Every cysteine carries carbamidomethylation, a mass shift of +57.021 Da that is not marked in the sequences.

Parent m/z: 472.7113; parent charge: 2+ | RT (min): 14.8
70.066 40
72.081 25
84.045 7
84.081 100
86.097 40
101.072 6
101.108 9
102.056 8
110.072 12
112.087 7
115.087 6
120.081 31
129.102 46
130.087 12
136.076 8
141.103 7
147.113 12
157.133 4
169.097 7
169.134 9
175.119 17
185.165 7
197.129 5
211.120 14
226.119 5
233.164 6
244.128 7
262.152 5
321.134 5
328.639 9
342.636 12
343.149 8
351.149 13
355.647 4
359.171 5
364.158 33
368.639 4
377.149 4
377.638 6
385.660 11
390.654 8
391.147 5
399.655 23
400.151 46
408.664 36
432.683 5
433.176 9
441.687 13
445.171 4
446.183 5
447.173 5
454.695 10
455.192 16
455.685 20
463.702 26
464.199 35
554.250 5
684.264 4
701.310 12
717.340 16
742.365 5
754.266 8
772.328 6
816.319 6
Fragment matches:
* 84.045 = imm(Q-NH3)
* 84.081 = imm(K-NH3)
* 86.097 = imm(L/I)
* 101.072 = imm(Q)
* 101.108 = imm(K)
* 120.081 = imm(F)
* 129.102 = y1-H2O
* 130.087 = y1-NH3
* 147.113 = y1
* 233.164 = a2
* 244.128 = y2-NH3
* 342.636 = y5++
* 463.702 = precursor-H2O++
* 464.199 = precursor-NH3++
* 684.264 = b5
Top hit: FLQEQNK with a calcium ion in place of two protons (+37.947 Da); the site is not settled
Confidence in the match: low, 40%
Neutral mass: 943.408 Da

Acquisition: Cleavage enzyme: trypsin. Tandem mass spectra were obtained on Q Exactive HF by means of HCD fragmentation.